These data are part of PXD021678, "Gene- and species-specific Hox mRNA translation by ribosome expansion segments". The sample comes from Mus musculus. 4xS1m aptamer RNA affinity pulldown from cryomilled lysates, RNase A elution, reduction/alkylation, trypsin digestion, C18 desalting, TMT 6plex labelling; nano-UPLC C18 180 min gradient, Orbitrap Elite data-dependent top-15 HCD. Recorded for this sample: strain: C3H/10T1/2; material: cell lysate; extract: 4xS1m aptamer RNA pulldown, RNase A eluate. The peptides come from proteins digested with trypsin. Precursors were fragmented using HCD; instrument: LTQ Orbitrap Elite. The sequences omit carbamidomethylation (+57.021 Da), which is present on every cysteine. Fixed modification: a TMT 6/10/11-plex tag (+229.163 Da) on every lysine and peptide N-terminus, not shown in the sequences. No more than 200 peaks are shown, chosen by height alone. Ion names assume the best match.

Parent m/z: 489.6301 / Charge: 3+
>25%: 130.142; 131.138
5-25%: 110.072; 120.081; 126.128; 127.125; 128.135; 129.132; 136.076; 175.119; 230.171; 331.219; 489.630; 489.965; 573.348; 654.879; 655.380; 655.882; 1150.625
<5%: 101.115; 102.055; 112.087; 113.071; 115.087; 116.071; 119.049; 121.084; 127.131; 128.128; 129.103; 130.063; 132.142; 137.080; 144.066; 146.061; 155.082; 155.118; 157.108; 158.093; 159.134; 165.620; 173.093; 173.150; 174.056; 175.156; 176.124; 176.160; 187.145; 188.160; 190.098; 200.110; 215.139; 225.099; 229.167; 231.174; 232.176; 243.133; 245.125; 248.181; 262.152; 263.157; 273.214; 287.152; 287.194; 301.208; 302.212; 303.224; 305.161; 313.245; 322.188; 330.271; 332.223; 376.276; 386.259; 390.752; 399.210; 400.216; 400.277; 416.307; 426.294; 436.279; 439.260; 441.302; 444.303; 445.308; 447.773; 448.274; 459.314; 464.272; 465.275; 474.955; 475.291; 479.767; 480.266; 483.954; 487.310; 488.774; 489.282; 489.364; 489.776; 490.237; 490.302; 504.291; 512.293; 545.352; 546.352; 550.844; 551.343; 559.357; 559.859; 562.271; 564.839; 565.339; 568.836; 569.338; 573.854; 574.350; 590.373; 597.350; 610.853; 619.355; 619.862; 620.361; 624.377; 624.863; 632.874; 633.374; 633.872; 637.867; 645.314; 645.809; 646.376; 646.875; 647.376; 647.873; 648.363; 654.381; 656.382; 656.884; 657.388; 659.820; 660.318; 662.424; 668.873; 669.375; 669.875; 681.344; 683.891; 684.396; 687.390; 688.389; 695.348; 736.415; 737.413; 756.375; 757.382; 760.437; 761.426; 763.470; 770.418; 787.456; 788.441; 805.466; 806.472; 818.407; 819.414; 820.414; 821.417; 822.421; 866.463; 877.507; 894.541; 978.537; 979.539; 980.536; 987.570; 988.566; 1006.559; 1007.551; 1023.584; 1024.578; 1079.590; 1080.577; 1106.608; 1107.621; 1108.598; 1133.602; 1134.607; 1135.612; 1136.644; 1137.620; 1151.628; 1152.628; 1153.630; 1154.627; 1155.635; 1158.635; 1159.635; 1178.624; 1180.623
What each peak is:
102.055,immonium E
112.087,immonium R-17
120.081,immonium F
121.084,immonium F 13C
126.128,reporter
127.125,reporter
127.131,reporter
128.128,reporter
128.135,reporter
129.132,reporter
130.142,reporter
131.138,reporter
132.142,reporter 13C
157.108,y1-18
158.093,y1-17
175.119,y1
176.124,y1 13C
230.171,cleaved tag
231.174,cleaved tag 13C
232.176,cleaved tag 13C2
303.224,a1
305.161,y2-17
322.188,y2
331.219,b1
332.223,b1 13C
390.752,y4(2+)
416.307,a2
426.294,b2-18
439.260,y5-17(2+)
444.303,b2
445.308,b2 13C
447.773,y5(2+)
448.274,y5(2+) 13C
483.954,p-17(3+)
489.630,p(3+)
489.965,p(3+) 13C
490.302,p(3+) 13C2
512.293,y6(2+)
545.352,a3
546.352,a3 13C
564.839,b6-17(2+)
565.339,b6-17(2+) 13C
568.836,y7(2+)
569.338,y7(2+) 13C
573.348,b3
574.350,b3 13C
662.424,y3-17
669.375,b4-18
687.390,b4
688.389,b4 13C
760.437,a5
763.470,y4-17
770.418,b5-18
788.441,b5
877.507,y5-17
894.541,y5
1006.559,y6-17
1023.584,y6
1024.578,y6 13C
Putative peptide: TLENTKFR
Conf.: confident, 99%
Lower-ranked matches: none close
Modifications: only the fixed ones
Chemical formula: C60[13C]8H113N15[15N]2O18
Intensity explained: 65%
Bond coverage: 7 of 7
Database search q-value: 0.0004
Protein match: Selenocysteine-specific elongation factor (Eefsec, Q9JHW4)
Position in protein: 156-163